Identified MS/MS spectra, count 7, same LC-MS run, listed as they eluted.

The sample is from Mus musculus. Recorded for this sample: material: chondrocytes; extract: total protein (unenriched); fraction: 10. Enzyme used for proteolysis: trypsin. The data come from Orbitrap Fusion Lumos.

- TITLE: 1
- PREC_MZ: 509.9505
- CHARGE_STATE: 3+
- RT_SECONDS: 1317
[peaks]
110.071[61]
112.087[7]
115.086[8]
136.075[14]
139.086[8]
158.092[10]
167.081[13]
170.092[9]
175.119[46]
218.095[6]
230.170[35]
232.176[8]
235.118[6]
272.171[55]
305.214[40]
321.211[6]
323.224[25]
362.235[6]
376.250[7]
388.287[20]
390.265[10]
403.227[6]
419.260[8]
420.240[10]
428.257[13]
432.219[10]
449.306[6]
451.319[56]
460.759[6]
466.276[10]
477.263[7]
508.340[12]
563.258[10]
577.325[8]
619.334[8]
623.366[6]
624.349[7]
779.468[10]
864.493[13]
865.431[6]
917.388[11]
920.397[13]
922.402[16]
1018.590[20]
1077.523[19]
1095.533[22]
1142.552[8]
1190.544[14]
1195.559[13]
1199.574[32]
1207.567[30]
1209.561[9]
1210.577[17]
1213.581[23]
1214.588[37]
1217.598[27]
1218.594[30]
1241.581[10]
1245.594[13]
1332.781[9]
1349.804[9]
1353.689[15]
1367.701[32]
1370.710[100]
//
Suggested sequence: (+304.21)-GSQGDRGDK(+304.21)
P(correct): 90%
Calculated mass: 1526.8298 Da
Error: -0.1 ppm
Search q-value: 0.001
Fragment assignments:
y1	451.319
y3	623.366
y4	779.468
b1	362.235
b3	577.325
b8	1077.523
Imm-R-NH3	112.087
cleaved tag	305.214

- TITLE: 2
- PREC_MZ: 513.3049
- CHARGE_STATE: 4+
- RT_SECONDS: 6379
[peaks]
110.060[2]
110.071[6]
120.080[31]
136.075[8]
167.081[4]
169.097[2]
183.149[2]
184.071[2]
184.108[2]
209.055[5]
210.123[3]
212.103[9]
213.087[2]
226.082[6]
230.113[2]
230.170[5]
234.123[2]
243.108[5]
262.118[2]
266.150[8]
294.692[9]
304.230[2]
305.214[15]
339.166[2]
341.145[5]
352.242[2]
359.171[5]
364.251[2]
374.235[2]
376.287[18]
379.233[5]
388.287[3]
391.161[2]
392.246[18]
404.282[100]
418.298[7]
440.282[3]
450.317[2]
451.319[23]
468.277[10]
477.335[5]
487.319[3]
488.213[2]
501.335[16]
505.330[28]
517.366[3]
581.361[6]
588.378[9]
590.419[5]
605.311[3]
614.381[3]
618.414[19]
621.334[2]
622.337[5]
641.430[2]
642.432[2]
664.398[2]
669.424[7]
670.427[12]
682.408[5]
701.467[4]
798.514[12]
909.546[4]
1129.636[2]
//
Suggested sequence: (+304.21)-SLIFPNFEPLHK(+304.21)
P(correct): 99%
Calculated mass: 2049.1908 Da
Error: -0.2 ppm
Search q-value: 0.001
Fragment assignments:
y1	451.319
y2	588.378
y2++	294.692
y3	701.467
y4	798.514
b1	392.246
b2	505.330
b3	618.414
y5-H2O	909.546
b2-H2O	487.319
a1	364.251
a2	477.335
a3	590.419
FPN internal	359.171
NFE internal	391.161
PNFE internal	488.213
Imm-H	110.071
Imm-F	120.080
cleaved tag	305.214

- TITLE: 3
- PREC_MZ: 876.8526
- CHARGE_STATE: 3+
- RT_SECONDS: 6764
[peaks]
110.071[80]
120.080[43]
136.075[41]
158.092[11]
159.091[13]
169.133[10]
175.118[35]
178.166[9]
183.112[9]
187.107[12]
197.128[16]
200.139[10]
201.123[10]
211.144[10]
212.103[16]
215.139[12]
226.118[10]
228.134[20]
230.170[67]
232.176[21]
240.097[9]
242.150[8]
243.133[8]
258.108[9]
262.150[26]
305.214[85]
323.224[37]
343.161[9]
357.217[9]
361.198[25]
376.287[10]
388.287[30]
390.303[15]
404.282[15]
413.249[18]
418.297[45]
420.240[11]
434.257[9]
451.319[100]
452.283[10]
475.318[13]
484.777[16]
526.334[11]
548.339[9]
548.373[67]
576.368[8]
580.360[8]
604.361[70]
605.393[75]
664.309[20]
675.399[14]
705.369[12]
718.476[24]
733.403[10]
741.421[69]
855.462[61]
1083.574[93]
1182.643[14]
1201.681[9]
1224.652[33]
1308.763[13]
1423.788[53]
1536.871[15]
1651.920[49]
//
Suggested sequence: (+304.21)-EDDK(+304.21)IVDLNFLIGPK(+304.21)
P(correct): 99%
Calculated mass: 2627.5356 Da
Error: +0.1 ppm
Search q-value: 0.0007
Fragment assignments:
y1	451.319
y2	548.373
y3	605.393
y4	718.476
b1	434.257
b3	664.309
b6	1308.763
b7	1423.788
b8	1536.871
DLN internal	343.161
Imm-F	120.080
cleaved tag	305.214

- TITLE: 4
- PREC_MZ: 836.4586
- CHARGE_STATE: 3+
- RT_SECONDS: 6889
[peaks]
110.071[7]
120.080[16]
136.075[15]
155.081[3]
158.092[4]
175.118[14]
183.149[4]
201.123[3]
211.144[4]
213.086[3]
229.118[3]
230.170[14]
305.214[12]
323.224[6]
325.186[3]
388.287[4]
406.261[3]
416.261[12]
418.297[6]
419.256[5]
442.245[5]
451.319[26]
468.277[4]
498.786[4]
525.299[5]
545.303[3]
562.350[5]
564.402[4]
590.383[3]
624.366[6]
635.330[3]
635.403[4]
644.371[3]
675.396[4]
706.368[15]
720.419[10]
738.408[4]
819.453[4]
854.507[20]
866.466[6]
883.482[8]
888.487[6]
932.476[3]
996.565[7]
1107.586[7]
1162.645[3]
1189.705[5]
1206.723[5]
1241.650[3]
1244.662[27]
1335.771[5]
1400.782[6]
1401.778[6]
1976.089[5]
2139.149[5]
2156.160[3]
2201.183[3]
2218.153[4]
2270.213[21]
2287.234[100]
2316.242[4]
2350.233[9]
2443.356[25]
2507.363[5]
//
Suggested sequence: (+304.21)-YGVNQLEEM(+15.99)LRPLVEAGLR
P(correct): 99%
Calculated mass: 2506.3538 Da
Error: +0.1 ppm
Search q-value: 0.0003
Fragment assignments:
y1	175.118
y4	416.261
y5	545.303
y6	644.371
y8	854.507
y10++	562.350
b1	468.277
b2	525.299
b3	624.366
b4	738.408
b5	866.466
y1-NH3	158.092
y11-CH4SO	1206.723
y12-CH4SO	1335.771
y18-CH4SO	1976.089
b17-CH4SO	2156.160
precursor	2507.363
Imm-Y	136.075
cleaved tag	305.214

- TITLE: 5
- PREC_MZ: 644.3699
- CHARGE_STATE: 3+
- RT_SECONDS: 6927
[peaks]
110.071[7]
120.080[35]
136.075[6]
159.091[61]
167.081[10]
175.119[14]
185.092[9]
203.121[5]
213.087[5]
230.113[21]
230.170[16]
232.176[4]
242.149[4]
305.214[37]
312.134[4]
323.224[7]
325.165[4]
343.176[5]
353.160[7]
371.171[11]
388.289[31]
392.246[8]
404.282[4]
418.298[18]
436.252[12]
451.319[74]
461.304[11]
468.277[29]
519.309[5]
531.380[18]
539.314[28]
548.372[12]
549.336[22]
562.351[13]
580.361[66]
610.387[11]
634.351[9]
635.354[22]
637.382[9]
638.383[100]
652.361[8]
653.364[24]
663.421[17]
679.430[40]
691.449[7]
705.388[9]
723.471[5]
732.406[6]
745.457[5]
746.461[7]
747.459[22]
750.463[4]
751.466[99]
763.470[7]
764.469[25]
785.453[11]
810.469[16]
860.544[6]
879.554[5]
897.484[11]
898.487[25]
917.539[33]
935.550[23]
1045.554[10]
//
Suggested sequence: (+304.21)-SFVLPSWMVEK(+304.21)
P(correct): 99%
Calculated mass: 1930.0883 Da
Error: -0.2 ppm
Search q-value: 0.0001
Fragment assignments:
y1	451.319
y2	580.361
y3	679.430
y4	810.469
b1	392.246
b2	539.314
b3	638.383
b4	751.466
b6	935.550
y2-H2O	562.351
b6-H2O	917.539
a3	610.387
a4	723.471
PS-H2O internal	167.081
PS internal	185.092
PSW-H2O internal	353.160
PSW internal	371.171
Imm-F	120.080
Imm-W	159.091
cleaved tag	305.214

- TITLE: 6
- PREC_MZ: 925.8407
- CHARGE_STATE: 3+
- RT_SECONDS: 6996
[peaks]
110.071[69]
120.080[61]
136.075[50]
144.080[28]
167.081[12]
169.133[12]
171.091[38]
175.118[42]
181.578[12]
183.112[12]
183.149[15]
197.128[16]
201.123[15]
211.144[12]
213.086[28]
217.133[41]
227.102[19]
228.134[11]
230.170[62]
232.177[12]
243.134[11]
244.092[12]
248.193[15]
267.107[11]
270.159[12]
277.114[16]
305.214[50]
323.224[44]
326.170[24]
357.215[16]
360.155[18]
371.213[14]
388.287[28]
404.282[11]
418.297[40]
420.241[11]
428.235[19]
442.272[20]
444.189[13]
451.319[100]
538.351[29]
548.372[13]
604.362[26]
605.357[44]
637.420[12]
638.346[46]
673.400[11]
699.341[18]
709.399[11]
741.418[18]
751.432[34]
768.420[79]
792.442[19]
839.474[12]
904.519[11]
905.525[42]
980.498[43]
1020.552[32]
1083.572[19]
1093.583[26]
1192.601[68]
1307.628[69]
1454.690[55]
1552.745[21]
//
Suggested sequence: (+304.21)-GGSVYPDIC(+57.02)TISLVAVSDVSK(+304.21)
P(correct): 90%
Calculated mass: 2774.5021 Da
Error: -0.7 ppm
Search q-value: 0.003
Fragment assignments:
y1	451.319
y2	538.351
y3	637.420
y5	839.474
y5++	420.241
b4	605.357
b5	768.420
b7	980.498
b8	1093.583
PDI internal	326.170
VAVS internal	357.215
Imm-Y	136.075
cleaved tag	305.214

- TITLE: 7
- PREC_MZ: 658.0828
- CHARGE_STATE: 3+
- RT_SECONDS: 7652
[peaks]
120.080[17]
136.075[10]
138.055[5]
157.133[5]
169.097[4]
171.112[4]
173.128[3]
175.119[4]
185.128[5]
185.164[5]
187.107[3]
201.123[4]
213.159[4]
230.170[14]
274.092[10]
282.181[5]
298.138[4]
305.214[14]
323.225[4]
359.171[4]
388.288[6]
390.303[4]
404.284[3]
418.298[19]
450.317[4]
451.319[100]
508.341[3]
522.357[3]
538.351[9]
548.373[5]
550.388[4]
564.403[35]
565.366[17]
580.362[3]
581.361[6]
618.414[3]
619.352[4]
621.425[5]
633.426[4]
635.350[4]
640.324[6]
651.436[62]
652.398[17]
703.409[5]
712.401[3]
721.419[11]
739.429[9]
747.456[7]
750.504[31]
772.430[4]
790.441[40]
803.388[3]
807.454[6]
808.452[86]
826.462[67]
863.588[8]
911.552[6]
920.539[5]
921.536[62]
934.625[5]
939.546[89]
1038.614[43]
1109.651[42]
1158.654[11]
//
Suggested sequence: (+304.21)-LFSSSLVAIVSLK(+304.21)
P(correct): 99%
Calculated mass: 1971.2265 Da
Error: +0.0 ppm
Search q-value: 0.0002
Fragment assignments:
y1	451.319
y2	564.403
y3	651.436
y4	750.504
y5	863.588
y6	934.625
b1	418.298
b2	565.366
b3	652.398
b4	739.429
b5	826.462
b6	939.546
b7	1038.614
b8	1109.651
y3-H2O	633.426
y7-H2O++	508.341
b4-H2O	721.419
b5-H2O	808.452
b6-H2O	921.536
a1	390.303
a6	911.552
AI-CO internal	157.133
VS-H2O internal	169.097
VA internal	171.112
SL-CO internal	173.128
AI internal	185.128
LV-CO internal	185.164
VS internal	187.107
SL internal	201.123
LV internal	213.159
Imm-F	120.080
cleaved tag	305.214